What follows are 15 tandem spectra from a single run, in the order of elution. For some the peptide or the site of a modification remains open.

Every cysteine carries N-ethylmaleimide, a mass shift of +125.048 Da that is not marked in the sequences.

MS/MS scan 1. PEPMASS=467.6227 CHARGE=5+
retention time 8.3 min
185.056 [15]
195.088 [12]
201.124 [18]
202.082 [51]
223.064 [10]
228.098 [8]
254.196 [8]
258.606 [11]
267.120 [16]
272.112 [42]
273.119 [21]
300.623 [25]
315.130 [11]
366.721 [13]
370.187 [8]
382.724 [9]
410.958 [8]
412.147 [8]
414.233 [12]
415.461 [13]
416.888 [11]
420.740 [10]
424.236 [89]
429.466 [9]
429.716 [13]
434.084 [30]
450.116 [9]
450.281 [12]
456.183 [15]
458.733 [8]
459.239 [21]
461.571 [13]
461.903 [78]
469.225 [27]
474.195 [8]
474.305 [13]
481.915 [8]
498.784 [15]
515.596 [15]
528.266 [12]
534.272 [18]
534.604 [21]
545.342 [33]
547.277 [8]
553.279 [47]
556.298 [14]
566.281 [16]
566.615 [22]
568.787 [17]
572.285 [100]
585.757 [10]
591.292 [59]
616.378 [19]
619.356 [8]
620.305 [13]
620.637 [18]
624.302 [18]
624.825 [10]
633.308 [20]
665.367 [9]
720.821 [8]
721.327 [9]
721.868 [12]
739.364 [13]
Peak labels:
474.305: y5
545.342: y6
616.378: y7
420.740: y9²⁺
498.784: y11²⁺
556.298: y12²⁺
624.825: y13²⁺
416.888: y13³⁺
721.868: y15²⁺
534.272: y17³⁺
553.279: y18³⁺
572.285: y19³⁺
591.292: y20³⁺
620.305: y21³⁺
202.082: b2
273.119: b3
474.195: b5
185.056: b2-NH3
456.183: b5-H2O
534.604: y17³⁺ isotope
620.637: y21³⁺ isotope
Top hit: SNASNSGGGGTGHHDGVSHAAAAGKK isolated at M+2 [98%]
Chemical formula: C92H146N36O36
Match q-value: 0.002
Protein match: Protein lingerer (lig, Q86S05)
Location: 22-47
Species: Drosophila melanogaster

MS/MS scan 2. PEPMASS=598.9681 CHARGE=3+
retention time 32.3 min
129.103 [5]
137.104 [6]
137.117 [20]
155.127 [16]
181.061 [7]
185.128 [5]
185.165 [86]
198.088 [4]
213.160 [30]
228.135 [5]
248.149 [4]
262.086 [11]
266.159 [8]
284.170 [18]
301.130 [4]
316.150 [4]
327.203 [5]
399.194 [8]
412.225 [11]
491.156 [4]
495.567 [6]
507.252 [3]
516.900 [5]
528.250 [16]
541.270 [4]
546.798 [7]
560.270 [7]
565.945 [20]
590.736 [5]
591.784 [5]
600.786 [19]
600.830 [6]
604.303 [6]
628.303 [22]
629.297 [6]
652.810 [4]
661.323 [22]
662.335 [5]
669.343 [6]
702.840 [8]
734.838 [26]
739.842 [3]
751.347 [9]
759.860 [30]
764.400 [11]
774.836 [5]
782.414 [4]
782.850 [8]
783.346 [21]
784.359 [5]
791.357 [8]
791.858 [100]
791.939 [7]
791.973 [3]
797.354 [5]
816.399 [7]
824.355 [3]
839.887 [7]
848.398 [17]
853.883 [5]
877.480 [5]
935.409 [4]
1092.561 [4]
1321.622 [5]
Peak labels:
155.127: y1
284.170: y2
412.225: y4
541.270: y5
628.303: y6
764.400: y7
877.480: y8
1092.561: y10
546.798: y10²⁺
604.303: y11²⁺
1321.622: y12
661.323: y12²⁺
734.838: y13²⁺
791.858: y14²⁺
848.398: y15²⁺
213.160: b2
327.203: b3
137.117: y1-H2O
266.159: y2-H2O
652.810: y12-NH3²⁺
702.840: y13-CH4SO²⁺
782.850: y14-H2O²⁺
783.346: y14-NH3²⁺
839.887: y15-NH3²⁺
185.165: a2
228.135: internal LN
262.086: internal NM(+15.99)
Top hit: VLNM(+15.99)NDNTLK(+8.01)SEGAEK(+8.01) [99%]
Chemical formula: C60[13C]12H123N17[15N]4O29S
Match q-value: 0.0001

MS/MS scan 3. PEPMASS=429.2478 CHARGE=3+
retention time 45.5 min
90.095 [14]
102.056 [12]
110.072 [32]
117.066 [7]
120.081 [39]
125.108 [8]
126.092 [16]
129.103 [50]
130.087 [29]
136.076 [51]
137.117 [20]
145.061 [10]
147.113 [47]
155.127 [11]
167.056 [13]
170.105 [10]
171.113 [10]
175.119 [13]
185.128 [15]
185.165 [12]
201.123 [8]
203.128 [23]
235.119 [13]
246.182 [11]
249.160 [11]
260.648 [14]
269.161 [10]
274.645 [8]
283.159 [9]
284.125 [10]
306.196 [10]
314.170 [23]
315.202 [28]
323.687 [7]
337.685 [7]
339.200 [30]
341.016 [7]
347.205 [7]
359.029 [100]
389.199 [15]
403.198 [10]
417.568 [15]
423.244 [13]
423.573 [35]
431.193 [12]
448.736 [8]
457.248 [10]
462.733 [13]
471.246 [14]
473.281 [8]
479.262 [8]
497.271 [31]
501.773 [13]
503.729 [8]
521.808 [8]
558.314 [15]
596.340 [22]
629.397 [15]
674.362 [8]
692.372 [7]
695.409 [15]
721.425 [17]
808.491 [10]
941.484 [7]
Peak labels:
147.113: y1
246.182: y2
721.425: y7
501.773: y10²⁺
558.314: y11²⁺
171.113: b1
283.159: b5²⁺
941.484: b9
471.246: b9²⁺
129.103: y1-H2O
130.087: y1-NH3
274.645: b5-NH3²⁺
389.199: b8-NH3²⁺
462.733: b9-NH3²⁺
423.244: p-H2O³⁺
423.573: p-NH3³⁺
110.072: imm(H)
120.081: imm(F)
Top hit: (+42.01)-KISGHGTAFVVK [90%]
Chemical formula: C59H96N16O16
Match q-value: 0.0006
Protein match: Glorund, isoform D (glo, A0ACD4DAT6)
Location: 138-149
Species: Drosophila melanogaster

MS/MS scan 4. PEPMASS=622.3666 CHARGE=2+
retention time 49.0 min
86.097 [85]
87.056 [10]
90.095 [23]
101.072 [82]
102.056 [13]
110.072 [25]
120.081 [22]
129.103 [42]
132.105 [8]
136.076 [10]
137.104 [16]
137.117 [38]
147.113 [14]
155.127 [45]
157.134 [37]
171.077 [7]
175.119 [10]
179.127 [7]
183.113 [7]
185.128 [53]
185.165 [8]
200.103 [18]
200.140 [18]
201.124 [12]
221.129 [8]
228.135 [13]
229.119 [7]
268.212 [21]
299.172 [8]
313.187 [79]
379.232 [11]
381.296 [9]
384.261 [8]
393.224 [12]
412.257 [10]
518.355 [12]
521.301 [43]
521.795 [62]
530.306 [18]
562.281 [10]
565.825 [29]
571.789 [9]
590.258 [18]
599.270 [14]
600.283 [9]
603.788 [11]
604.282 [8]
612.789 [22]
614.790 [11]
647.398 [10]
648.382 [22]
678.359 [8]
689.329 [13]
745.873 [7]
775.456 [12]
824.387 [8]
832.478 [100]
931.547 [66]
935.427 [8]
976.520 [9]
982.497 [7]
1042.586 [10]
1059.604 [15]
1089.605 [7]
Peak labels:
155.127: y1
268.212: y2
381.296: y3
518.355: y4
647.398: y5
775.456: y6
832.478: y7
931.547: y8
1059.604: y9
530.306: y9²⁺
565.825: y10²⁺
185.128: b2
313.187: b3
412.257: b4
976.520: b9
1089.605: b10
137.117: y1-H2O
1042.586: y9-NH3
521.301: y9-H2O²⁺
521.795: y9-NH3²⁺
157.134: a2
384.261: a4
200.103: internal AQ
200.140: internal QV-CO
228.135: internal QV
299.172: internal AQV
86.097: imm(L/I)
101.072: imm(Q)
102.056: imm(E)
110.072: imm(H)
Top hit: LAQVGQEHLLK(+8.01) [99%]
Chemical formula: C49[13C]6H94N14[15N]2O16
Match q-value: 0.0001
Protein match: UDP-N-acetylglucosamine diphosphorylase (mmy, Q8IGT8)
Location: 64-74
Species: Drosophila melanogaster

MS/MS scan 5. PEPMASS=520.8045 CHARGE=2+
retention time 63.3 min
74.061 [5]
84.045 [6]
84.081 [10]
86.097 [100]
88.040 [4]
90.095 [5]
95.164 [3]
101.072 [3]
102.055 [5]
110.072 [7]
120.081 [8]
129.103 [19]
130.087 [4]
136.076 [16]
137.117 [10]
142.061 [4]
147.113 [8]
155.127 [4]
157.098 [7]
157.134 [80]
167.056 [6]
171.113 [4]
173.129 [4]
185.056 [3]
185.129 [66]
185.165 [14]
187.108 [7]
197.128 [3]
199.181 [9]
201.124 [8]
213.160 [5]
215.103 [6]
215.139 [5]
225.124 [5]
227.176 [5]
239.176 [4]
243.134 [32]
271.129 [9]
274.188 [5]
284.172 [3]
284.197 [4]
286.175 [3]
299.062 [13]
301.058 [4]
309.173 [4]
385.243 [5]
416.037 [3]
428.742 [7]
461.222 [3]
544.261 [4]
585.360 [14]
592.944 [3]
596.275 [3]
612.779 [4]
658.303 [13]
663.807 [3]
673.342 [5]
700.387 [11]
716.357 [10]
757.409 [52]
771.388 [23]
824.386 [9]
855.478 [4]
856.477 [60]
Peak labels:
286.175: y2
385.243: y3
585.360: y5
700.387: y6
757.409: y7
428.742: y8²⁺
185.129: b2
284.197: b3
856.477: b9
157.134: a2
129.103: internal VG-CO
157.098: internal VG
173.129: internal SL-CO
185.165: internal IV-CO
201.124: internal SL
213.160: internal IV
74.061: imm(T)
86.097: imm(L/I)
88.040: imm(D)
Top hit: AIVGDSLVTR(+10.01) [99%]
Chemical formula: C38[13C]6H79N9[15N]4O15
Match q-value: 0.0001
Protein match: Uncharacterized protein, isoform B (Dmel\CG7737, A0A0B4LET0)
Location: 150-159
Species: Drosophila melanogaster

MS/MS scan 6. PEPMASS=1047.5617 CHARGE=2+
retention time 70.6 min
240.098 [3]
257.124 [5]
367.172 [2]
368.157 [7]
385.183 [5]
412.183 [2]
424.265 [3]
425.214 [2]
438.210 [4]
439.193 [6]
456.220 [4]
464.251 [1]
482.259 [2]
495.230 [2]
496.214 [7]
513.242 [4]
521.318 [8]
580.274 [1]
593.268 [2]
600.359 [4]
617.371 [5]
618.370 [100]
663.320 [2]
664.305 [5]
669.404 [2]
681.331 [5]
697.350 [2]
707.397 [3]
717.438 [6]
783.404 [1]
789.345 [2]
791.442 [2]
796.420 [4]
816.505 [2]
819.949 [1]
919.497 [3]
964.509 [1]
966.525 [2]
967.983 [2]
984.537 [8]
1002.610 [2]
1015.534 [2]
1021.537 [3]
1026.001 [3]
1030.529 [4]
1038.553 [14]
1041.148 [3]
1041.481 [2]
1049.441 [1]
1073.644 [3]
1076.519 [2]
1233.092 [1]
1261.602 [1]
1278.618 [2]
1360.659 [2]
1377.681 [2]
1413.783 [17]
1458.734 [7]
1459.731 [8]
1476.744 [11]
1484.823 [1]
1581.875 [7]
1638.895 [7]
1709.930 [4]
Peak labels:
424.265: y4
521.318: y5
618.370: y6
717.438: y7
816.505: y8
1002.610: y10
1073.644: y11
1413.783: y14
707.397: y14²⁺
1484.823: y15
1581.875: y16
791.442: y16²⁺
1638.895: y17
819.949: y17²⁺
1709.930: y18
919.497: y19²⁺
257.124: b2
385.183: b3
456.220: b4
513.242: b5
681.331: b7
1278.618: b13
1377.681: b14
1476.744: b15
600.359: y6-H2O
240.098: b2-NH3
367.172: b3-H2O
368.157: b3-NH3
438.210: b4-H2O
439.193: b4-NH3
495.230: b5-H2O
496.214: b5-NH3
593.268: b6-NH3
663.320: b7-H2O
664.305: b7-NH3
1360.659: b14-NH3
1458.734: b15-H2O
1459.731: b15-NH3
1038.553: p-H2O²⁺
412.183: internal APQD
464.251: internal PPPAT
580.274: internal PAPQDA
Top hit: QQQAGPAPQDASVVVPPPATK(+8.01) [99%]
Chemical formula: C85[13C]6H148N24[15N]2O30
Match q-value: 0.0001
Protein match: Adenosylhomocysteinase-like 1 (AhcyL1, Q9VZX9)
Location: 20-40
Species: Drosophila melanogaster

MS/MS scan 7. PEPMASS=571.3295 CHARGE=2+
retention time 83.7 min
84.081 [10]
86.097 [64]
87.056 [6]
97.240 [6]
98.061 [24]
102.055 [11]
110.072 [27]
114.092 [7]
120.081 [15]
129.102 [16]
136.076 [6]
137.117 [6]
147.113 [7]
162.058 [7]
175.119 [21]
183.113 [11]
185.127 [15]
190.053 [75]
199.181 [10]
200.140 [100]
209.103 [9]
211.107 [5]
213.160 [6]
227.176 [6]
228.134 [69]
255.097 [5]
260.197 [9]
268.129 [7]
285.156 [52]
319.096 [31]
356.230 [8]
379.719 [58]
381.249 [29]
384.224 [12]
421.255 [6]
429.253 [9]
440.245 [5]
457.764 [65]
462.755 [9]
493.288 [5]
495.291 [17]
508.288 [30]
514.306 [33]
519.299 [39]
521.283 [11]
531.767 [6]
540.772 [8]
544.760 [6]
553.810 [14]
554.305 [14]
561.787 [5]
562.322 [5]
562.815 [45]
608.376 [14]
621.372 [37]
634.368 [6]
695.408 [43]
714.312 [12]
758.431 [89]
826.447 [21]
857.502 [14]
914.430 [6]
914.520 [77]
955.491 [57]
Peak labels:
185.127: y1
914.520: y7
457.764: y7²⁺
228.134: b2
493.288: b4
211.107: b2-NH3
200.140: a2
562.815: p-NH3²⁺
86.097: imm(L/I)
87.056: imm(N)
102.055: imm(E)
Top hit: LNK(+8.01)ESPNR(+10.01)R(+10.01) [50%]; else NLRHLTM(+15.99)IK [5%]

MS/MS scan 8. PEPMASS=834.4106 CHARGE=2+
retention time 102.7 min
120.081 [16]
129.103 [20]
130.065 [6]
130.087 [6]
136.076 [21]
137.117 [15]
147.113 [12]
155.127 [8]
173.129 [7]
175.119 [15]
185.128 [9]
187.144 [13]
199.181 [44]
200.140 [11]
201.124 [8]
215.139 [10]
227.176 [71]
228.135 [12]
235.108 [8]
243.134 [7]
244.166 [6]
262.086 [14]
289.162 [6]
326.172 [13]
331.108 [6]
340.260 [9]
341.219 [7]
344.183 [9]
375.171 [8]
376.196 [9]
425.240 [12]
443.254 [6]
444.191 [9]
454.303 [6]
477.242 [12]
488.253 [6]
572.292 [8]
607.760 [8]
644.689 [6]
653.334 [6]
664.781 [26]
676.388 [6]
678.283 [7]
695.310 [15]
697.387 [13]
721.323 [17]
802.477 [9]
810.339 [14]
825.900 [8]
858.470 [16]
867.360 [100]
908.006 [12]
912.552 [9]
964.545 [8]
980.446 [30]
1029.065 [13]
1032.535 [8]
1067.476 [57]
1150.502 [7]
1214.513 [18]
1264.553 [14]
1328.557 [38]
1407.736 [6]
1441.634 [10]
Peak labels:
175.119: y1
289.162: y2
376.196: y3
477.242: y4
695.310: y5
810.339: y6
867.360: y7
980.446: y8
1067.476: y9
1214.513: y10
607.760: y10²⁺
1328.557: y11
664.781: y11²⁺
1441.634: y12
721.323: y12²⁺
227.176: b2
340.260: b3
454.303: b4
858.470: b8
678.283: y5-NH3
1264.553: y11-CH4SO
199.181: a2
825.900: p-NH3²⁺
173.129: internal SI-CO
200.140: internal IN-CO
201.124: internal SI
228.135: internal IN
262.086: internal NM(+15.99)
341.219: internal LIN
375.171: internal INM(+15.99)
488.253: internal LINM(+15.99)
Top hit: LLINM(+15.99)SIGDW(+31.99)TSNR [90%]
Chemical formula: C70H114N20O25S
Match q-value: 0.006
Protein match: Replication protein A 70 kDa DNA-binding subunit (RPA1, Q24492)
Location: 497-510
Species: Drosophila melanogaster

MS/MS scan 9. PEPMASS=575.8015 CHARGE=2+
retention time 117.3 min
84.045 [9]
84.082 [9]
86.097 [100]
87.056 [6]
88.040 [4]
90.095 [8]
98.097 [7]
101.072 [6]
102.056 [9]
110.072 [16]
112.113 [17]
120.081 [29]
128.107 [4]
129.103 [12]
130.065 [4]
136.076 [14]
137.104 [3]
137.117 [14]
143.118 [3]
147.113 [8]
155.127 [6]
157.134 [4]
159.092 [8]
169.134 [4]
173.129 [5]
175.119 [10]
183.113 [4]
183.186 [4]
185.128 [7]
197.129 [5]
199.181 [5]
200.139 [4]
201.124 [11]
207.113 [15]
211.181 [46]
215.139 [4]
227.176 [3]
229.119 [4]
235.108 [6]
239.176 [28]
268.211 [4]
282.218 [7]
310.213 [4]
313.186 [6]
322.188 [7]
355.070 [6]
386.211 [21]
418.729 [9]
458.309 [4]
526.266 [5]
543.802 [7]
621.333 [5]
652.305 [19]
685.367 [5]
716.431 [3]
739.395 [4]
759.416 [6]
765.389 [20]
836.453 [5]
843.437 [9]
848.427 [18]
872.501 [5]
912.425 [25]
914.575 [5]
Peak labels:
175.119: y1
322.188: y2
652.305: y5
765.389: y6
912.425: y7
239.176: b2
386.211: b3
848.427: y7-CH4SO
98.097: a1
211.181: a2
543.802: p-CH4SO²⁺
173.129: internal IS-CO
183.113: internal IS-H2O
201.124: internal IS
84.045: imm(E-H2O)
86.097: imm(L/I)
87.056: imm(N)
102.056: imm(E)
120.081: imm(F)
Top hit: (+26.02)-VLM(+15.99)ISNEFR [75%]

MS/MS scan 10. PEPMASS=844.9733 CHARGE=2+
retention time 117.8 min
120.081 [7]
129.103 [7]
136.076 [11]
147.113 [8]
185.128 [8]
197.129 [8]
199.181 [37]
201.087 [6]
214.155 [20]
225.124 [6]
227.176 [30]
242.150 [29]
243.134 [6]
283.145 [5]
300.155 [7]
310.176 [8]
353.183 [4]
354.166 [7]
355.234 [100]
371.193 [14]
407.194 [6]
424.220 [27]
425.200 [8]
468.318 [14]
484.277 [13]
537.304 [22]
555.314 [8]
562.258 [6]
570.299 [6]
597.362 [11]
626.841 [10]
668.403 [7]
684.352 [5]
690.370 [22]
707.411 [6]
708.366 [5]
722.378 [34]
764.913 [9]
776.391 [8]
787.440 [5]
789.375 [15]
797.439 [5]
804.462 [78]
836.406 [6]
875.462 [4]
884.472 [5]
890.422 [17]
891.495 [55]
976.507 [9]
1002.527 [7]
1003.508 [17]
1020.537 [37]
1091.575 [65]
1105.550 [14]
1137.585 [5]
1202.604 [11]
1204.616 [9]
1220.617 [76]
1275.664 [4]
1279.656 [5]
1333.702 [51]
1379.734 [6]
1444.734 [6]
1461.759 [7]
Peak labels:
147.113: y1
310.176: y2
424.220: y3
537.304: y4
707.411: y6
804.462: y7
891.495: y8
1020.537: y9
1091.575: y10
1220.617: y11
1333.702: y12
1461.759: y13
227.176: b2
355.234: b3
468.318: b4
597.362: b5
668.403: b6
797.439: b7
884.472: b8
129.103: y1-H2O
407.194: y3-NH3
787.440: y7-NH3
1002.527: y9-H2O
1003.508: y9-NH3
1202.604: y11-H2O
1444.734: y13-NH3
722.378: y13-H2O²⁺
199.181: a2
201.087: internal EA
214.155: internal LQ-CO
225.124: internal IE-H2O
242.150: internal LQ
243.134: internal IE
353.183: internal QIE-H2O
371.193: internal QIE
484.277: internal LQIE
136.076: imm(Y)
Top hit: LLQIEAESPGLLNYK isolated at M+1 [99%]
Chemical formula: C77H126N18O24
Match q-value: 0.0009
Protein match: Augmin complex subunit dgt3 (dgt3, Q9W2P0)
Location: 73-87
Species: Drosophila melanogaster

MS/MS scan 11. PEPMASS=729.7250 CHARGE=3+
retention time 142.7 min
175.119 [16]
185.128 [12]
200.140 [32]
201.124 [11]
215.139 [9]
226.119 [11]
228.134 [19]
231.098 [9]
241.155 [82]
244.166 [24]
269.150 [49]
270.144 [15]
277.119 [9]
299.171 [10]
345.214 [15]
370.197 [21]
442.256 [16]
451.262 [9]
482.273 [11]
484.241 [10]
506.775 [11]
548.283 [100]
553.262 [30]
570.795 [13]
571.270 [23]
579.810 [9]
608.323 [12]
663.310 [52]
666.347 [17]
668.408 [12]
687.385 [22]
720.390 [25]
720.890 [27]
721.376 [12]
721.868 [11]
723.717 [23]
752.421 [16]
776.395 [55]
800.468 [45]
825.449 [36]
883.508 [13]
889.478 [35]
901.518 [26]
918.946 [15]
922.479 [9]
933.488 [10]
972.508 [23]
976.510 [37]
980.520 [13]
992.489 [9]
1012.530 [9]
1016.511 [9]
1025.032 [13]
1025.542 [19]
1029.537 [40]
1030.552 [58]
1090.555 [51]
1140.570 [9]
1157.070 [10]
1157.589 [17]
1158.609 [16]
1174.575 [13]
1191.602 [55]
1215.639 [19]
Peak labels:
244.166: y2
345.214: y3
482.273: y4
825.449: y7
972.508: y8
1029.537: y9
1157.589: y10
687.385: b5
800.468: b6
901.518: b7
451.262: b7²⁺
1030.552: b8
1158.609: b9
579.810: b9²⁺
1215.639: b10
608.323: b10²⁺
1140.570: y10-NH3
883.508: b7-H2O
442.256: b7-H2O²⁺
506.775: b8-H2O²⁺
723.717: p-H2O³⁺
Top hit: (+42.01)-LFRDILTEQGFTEIHTPK [30%]

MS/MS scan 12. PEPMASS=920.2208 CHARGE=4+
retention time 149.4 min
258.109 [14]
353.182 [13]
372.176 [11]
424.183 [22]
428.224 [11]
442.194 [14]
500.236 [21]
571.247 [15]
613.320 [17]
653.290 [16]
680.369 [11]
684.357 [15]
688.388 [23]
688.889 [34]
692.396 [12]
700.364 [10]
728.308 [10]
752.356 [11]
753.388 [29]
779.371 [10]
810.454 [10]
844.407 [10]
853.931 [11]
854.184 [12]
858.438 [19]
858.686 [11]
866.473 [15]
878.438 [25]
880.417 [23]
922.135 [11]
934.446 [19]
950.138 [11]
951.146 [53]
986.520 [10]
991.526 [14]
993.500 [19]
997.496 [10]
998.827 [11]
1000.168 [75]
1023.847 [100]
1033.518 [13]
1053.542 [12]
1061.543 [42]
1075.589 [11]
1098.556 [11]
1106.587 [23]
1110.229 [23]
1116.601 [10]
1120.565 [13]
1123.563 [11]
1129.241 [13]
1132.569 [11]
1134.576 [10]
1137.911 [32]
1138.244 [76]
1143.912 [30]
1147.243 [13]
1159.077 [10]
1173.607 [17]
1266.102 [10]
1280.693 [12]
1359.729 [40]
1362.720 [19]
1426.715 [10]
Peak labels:
428.224: y4
753.388: y7
866.473: y8
1173.607: y21²⁺
372.176: b3
500.236: b4
613.320: b5
684.357: b6
Top hit: LEEQLAFSDWINSNLGHDK(+8.01)DLQHLLPIDSEGK(+8.01) [90%]
Chemical formula: C150[13C]12H249N39[15N]4O54
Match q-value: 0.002

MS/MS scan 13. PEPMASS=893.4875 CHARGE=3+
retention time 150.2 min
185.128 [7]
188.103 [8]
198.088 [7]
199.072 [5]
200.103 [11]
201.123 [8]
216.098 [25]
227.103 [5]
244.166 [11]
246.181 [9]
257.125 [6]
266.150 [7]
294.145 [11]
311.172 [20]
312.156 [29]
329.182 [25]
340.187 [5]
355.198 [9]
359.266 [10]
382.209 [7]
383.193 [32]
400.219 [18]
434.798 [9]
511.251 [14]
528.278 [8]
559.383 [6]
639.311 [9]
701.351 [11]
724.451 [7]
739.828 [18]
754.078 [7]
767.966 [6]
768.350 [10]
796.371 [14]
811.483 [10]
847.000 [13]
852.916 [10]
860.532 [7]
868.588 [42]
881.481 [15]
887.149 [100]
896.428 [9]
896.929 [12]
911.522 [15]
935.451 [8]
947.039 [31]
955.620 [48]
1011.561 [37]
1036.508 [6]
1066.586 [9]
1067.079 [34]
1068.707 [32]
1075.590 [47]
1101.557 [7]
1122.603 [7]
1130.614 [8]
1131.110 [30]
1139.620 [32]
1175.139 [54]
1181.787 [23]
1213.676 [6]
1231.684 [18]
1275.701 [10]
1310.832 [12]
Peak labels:
246.181: y2
359.266: y3
559.383: y5
868.588: y8
434.798: y8²⁺
955.620: y9
1068.707: y10
1181.787: y11
1310.832: y12
724.451: y13²⁺
767.966: y14²⁺
811.483: y15²⁺
847.000: y16²⁺
911.522: y17²⁺
947.039: y18²⁺
1011.561: y19²⁺
1075.590: y20²⁺
1139.620: y21²⁺
1175.139: y22²⁺
1231.684: y23²⁺
216.098: b2
329.182: b3
400.219: b4
528.278: b5
1066.586: y20-H2O²⁺
1067.079: y20-NH3²⁺
1130.614: y21-H2O²⁺
1131.110: y21-NH3²⁺
198.088: b2-H2O
199.072: b2-NH3
311.172: b3-H2O
312.156: b3-NH3
382.209: b4-H2O
383.193: b4-NH3
511.251: b5-NH3
639.311: b6-NH3
768.350: b7-NH3
739.828: b14-H2O²⁺
796.371: b15-H2O²⁺
852.916: b16-H2O²⁺
896.428: b17-H2O²⁺
896.929: b17-NH3²⁺
1101.557: b21-H2O²⁺
188.103: a2
887.149: p-H2O³⁺
185.128: internal LA
200.103: internal AQ
201.123: internal SL
257.125: internal QQ
Top hit: QSLAQQEAEASSHELLSPVLTVLVK isolated at M+1 [99%]
Chemical formula: C117H197N31O40
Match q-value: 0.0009
Protein match: Chaperone Ric-8 (ric8a, Q9W358)
Location: 356-380
Species: Drosophila melanogaster

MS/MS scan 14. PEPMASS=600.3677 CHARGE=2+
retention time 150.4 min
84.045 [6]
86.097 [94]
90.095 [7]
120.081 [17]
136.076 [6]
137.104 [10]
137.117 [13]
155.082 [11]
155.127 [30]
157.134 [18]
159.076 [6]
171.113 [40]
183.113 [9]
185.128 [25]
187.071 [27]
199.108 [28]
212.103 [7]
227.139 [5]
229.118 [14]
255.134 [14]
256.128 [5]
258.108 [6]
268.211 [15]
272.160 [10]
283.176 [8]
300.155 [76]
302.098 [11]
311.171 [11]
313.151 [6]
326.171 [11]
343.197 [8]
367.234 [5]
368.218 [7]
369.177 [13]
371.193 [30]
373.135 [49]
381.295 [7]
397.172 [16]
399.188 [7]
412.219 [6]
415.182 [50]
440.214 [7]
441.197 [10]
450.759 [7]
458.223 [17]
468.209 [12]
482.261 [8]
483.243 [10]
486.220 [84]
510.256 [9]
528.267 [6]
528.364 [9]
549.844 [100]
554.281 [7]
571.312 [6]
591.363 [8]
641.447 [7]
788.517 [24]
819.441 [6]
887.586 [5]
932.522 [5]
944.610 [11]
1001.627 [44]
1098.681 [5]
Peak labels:
155.127: y1
268.211: y2
381.295: y3
528.364: y4
641.447: y5
788.517: y6
887.586: y7
944.610: y8
1001.627: y9
1098.681: y10
549.844: y10²⁺
199.108: b2
256.128: b3
313.151: b4
412.219: b5
819.441: b8
932.522: b9
137.117: y1-H2O
171.113: a2
591.363: p-H2O²⁺
155.082: internal PG
212.103: internal PGG
311.171: internal PGGV
86.097: imm(L/I)
120.081: imm(F)
Top hit: TPGGVFLFLIK(+8.01) [99%]
Chemical formula: C54[13C]6H94N10[15N]2O13
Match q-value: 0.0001
Protein match: Phosphorylated adapter RNA export protein (Phax, Q8SYG4)
Location: 323-333
Species: Drosophila melanogaster

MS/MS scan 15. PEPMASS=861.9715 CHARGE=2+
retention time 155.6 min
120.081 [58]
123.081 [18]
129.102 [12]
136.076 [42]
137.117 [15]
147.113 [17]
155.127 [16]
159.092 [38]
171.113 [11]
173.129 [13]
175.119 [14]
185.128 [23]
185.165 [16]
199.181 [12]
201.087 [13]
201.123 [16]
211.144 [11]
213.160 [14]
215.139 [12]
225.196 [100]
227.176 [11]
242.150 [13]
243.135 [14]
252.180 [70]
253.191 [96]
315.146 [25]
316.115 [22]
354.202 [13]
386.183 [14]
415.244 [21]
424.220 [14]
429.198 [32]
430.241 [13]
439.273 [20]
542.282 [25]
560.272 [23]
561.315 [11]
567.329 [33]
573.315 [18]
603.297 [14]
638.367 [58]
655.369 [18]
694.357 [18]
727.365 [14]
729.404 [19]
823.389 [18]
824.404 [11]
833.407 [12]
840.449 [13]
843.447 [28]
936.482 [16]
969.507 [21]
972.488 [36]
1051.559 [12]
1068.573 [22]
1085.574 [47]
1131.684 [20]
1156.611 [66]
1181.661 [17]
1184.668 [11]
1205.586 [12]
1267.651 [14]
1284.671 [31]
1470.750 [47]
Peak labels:
147.113: y1
969.507: y8
1068.573: y9
1181.661: y10
201.087: b2
316.115: b3
429.198: b4
542.282: b5
655.369: b6
129.102: y1-H2O
1051.559: y9-NH3
136.076: imm(Y)
Top hit: (+26.02)-SSDLLLVMSNLYTLK [85%]
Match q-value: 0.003

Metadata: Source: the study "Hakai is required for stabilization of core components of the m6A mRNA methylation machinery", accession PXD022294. Sampled organism(s): Drosophila melanogaster. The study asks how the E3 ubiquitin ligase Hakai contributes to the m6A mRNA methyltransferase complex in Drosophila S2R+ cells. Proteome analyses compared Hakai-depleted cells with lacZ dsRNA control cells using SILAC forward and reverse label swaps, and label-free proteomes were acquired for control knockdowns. Conditions of this sample: strain: S2R+; material: cells; silac mix: Hakai knockdown (heavy) vs lacZ control knockdown (light), forward. Enzyme used for proteolysis: trypsin. The mass spectrometer used was Q Exactive Plus, with HCD as the fragmentation method.